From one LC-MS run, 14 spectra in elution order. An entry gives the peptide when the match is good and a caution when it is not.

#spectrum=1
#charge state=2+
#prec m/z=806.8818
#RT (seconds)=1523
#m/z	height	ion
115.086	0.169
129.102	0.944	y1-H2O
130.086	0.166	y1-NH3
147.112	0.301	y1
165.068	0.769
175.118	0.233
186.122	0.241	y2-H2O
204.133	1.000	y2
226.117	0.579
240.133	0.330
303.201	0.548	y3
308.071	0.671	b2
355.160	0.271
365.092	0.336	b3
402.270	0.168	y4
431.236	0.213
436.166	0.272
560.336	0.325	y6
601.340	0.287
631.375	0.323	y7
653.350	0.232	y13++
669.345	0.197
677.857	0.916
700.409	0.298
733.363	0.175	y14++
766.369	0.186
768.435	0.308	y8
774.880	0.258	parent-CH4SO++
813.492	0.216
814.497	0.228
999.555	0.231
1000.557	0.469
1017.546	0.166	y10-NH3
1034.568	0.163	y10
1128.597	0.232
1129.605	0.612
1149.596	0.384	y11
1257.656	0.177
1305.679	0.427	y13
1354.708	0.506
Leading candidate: M(+15.99)C(+57.02)GVDH(+15.99)IHAGTVVGK 0.70

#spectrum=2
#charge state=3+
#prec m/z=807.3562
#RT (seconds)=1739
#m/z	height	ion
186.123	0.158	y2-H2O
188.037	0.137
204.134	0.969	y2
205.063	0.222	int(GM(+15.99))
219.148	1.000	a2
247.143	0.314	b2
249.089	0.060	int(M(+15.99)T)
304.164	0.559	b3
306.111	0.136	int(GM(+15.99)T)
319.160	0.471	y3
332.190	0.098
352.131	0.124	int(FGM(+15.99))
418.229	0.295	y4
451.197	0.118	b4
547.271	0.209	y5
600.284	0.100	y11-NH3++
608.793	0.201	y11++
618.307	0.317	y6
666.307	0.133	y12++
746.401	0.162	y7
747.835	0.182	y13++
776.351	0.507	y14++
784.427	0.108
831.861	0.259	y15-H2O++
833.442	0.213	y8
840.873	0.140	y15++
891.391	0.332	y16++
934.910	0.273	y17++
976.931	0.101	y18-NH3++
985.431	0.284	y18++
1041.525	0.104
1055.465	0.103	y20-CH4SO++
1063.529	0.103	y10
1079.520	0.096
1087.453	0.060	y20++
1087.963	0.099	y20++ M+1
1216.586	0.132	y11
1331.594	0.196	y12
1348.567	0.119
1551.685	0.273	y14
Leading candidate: VFGM(+15.99)TSTEGYDH(+15.99)TESKAEVDGK 0.70

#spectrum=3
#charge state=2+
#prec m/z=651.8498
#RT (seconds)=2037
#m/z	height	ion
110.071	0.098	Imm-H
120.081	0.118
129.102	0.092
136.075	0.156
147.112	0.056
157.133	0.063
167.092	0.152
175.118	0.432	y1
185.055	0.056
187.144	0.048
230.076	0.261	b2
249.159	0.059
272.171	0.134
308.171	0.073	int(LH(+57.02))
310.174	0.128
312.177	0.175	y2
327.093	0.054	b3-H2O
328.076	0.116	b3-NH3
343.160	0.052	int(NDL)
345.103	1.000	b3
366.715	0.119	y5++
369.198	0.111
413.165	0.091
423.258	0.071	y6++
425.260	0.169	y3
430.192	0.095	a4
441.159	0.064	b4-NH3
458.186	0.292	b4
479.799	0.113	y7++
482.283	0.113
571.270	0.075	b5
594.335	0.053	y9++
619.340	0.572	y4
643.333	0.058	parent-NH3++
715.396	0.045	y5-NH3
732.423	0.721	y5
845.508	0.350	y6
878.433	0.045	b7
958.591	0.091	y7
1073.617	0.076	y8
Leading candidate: DNDLILH(+57.02)LHR 0.70

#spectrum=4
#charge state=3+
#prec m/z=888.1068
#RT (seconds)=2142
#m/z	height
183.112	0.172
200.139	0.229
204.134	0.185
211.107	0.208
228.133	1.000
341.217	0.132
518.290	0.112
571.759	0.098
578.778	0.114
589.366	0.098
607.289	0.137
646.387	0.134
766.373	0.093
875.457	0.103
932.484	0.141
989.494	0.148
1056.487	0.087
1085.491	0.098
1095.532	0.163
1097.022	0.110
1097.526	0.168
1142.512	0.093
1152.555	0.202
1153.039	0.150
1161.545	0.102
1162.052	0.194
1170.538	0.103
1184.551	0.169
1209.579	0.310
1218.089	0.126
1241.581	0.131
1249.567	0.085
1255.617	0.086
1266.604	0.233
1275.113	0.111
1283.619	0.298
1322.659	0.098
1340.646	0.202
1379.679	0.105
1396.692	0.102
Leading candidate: no reliable match

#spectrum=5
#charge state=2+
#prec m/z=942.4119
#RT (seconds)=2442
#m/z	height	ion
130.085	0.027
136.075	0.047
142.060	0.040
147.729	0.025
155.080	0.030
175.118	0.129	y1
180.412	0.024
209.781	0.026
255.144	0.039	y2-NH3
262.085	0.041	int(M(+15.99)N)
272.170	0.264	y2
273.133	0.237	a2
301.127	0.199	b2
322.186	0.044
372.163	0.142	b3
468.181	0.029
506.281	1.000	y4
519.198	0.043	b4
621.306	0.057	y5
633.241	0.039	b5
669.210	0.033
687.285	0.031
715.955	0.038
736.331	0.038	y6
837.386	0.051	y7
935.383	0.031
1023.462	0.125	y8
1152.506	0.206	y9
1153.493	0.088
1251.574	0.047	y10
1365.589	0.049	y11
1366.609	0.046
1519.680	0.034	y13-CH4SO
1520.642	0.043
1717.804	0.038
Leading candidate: (+57.02)-GWAM(+15.99)NVEWTDDPHPR 0.75

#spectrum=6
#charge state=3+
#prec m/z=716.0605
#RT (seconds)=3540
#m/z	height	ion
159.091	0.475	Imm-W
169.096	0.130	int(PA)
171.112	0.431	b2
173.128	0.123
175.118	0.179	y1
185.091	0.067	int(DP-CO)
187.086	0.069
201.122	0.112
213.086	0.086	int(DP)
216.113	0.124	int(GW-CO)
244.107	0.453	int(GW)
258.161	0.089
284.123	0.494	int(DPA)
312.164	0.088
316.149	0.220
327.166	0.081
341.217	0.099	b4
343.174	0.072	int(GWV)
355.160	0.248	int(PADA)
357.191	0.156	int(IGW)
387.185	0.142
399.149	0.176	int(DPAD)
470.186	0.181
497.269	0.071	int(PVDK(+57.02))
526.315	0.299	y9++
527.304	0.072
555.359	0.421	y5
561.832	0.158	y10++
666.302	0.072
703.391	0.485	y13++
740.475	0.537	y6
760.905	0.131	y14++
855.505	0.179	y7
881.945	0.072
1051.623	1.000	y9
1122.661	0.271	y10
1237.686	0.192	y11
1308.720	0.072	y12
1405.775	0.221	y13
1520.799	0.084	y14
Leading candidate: AVIGWVDPADAPVDK(+57.02)PGLLR 0.80; AVIGWVDPADAPVD(+57.02)KPGLLR 0.10
Same sequence; the site is what is uncertain.

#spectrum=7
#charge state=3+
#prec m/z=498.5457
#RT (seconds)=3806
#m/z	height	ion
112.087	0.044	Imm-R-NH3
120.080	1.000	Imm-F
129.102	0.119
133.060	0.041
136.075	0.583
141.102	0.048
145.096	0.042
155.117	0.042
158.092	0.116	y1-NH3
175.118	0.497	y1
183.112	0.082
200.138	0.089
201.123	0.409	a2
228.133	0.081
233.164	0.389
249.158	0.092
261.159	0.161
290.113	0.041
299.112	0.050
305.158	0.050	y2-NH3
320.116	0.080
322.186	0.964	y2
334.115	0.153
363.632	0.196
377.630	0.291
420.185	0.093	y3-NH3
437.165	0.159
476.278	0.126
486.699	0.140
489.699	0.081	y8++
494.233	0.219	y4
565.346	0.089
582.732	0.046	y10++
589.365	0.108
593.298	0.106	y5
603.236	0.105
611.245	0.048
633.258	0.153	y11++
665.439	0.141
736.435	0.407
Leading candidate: DLTGEAEFVGDFR + a calcium ion in place of two protons (+37.947 Da) (site open) 0.90

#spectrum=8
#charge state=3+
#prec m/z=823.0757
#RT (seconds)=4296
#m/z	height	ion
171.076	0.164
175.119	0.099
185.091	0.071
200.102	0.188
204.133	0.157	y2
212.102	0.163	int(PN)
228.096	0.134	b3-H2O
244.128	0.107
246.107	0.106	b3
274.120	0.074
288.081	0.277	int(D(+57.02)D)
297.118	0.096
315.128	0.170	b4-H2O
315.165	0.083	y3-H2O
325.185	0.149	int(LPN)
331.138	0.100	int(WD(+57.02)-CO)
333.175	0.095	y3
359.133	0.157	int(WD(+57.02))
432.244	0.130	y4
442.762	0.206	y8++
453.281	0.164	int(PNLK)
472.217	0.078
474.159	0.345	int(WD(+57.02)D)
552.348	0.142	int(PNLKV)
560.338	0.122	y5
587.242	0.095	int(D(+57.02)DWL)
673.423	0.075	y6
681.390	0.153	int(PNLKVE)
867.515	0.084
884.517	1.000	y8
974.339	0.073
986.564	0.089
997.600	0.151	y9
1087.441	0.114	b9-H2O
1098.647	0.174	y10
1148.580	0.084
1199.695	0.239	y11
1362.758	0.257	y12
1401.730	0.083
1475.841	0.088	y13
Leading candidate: SGTSWD(+57.02)DWLYTTLPNLKVEGK 0.35; SGTSWDD(+57.02)WLYTTLPNLKVEGK 0.35
Same sequence; the site is what is uncertain.

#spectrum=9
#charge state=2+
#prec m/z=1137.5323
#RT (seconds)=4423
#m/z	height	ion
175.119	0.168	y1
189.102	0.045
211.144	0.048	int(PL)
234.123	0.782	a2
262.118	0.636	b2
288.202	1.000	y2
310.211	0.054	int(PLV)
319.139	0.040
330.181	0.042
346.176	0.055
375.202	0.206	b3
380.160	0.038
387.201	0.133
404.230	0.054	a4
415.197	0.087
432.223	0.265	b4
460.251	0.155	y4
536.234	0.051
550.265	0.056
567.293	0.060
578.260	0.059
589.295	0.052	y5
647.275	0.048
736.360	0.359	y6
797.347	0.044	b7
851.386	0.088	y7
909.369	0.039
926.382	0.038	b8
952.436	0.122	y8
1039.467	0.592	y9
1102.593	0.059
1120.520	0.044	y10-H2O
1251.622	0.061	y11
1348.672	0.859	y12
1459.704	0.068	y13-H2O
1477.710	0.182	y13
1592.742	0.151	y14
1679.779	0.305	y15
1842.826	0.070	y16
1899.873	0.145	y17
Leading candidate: (+57.02)-GFLGYSDEPLVSTDFEGDLR 0.65

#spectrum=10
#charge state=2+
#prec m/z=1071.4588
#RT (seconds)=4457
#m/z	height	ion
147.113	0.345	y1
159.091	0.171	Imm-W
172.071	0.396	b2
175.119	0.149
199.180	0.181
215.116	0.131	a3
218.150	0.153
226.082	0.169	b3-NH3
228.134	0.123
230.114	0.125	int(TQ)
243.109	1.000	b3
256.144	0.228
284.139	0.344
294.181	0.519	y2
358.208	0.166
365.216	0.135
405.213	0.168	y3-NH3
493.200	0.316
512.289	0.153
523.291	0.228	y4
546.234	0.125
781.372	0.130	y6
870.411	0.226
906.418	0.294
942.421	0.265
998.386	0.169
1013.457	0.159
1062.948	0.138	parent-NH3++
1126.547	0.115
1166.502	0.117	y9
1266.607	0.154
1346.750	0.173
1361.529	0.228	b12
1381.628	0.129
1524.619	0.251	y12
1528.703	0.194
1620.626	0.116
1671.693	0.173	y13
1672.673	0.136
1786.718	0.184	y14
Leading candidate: NGAIDFGWDTFDEETQFK and a sodium ion in place of a proton (+21.982 Da), position not fixed by the fragments 0.90

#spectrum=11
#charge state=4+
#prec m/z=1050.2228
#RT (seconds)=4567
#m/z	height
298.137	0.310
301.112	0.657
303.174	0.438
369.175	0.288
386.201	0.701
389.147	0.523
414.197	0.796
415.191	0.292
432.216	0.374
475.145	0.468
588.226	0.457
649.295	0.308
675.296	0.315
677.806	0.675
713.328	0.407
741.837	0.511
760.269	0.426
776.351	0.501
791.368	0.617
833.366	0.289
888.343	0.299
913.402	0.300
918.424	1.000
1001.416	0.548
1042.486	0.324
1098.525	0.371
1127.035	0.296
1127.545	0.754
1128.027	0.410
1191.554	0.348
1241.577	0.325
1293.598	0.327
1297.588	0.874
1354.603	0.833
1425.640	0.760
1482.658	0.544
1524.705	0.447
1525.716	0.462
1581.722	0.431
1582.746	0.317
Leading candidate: not identified

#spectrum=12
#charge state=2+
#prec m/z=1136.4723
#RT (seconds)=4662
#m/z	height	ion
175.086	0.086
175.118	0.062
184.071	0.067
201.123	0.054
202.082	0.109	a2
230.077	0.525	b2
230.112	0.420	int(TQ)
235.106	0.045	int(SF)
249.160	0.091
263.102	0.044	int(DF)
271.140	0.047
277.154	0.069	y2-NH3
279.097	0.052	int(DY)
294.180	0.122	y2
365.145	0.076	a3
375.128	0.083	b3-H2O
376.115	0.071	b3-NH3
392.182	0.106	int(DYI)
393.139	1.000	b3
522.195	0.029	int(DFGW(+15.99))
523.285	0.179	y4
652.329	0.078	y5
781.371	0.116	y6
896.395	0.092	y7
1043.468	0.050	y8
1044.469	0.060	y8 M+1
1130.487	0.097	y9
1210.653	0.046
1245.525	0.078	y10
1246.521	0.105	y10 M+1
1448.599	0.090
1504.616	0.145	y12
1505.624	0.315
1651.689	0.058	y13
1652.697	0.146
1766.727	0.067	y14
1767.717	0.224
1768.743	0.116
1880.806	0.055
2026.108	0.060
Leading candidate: NDYIDFGW(+15.99)DSFDEETQFK 0.75

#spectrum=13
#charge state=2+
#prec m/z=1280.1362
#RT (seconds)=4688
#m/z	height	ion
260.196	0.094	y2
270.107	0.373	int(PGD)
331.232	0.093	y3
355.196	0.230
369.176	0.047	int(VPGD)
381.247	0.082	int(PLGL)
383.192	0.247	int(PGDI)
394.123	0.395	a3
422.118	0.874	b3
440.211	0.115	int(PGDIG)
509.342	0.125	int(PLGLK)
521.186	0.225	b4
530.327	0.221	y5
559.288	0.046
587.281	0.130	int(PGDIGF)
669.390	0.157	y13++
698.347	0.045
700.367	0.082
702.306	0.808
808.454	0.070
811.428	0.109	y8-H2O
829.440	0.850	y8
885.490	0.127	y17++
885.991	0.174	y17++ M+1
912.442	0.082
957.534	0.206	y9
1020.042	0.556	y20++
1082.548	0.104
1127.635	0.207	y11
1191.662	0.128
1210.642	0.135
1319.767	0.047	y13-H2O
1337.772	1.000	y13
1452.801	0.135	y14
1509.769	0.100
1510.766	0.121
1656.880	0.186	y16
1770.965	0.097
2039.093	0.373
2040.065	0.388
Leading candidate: (+27.99)-DDYVPGDIGFDPLGLKPSDAQALK 0.65

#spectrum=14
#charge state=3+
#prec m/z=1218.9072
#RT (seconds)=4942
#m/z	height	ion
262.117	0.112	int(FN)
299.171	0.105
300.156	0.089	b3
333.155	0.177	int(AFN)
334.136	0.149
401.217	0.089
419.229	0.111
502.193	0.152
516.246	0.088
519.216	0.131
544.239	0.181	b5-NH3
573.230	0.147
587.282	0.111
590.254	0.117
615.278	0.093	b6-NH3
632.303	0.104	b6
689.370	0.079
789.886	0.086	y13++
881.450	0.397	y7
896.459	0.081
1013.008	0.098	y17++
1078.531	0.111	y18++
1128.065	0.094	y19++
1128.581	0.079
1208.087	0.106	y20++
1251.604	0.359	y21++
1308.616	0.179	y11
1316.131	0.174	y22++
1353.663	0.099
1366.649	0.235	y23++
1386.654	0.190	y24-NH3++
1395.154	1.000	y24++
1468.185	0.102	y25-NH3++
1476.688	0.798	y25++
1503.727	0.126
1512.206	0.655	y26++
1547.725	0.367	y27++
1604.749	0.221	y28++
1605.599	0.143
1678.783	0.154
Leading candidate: IN(+0.98)AFNAAYGTESC(+57.02)VMSFIVNRPSNEPGFYLER 0.85; INAFN(+0.98)AAYGTESC(+57.02)VMSFIVNRPSNEPGFYLER 0.05
Same sequence; the site is what is uncertain.

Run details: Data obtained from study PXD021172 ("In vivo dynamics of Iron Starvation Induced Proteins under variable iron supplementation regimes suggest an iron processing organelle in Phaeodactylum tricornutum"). Sampled organism(s): Phaeodactylum tricornutum. Recorded for this sample: material: cells. Digestion: trypsin. MS/MS acquired on Q Exactive Plus.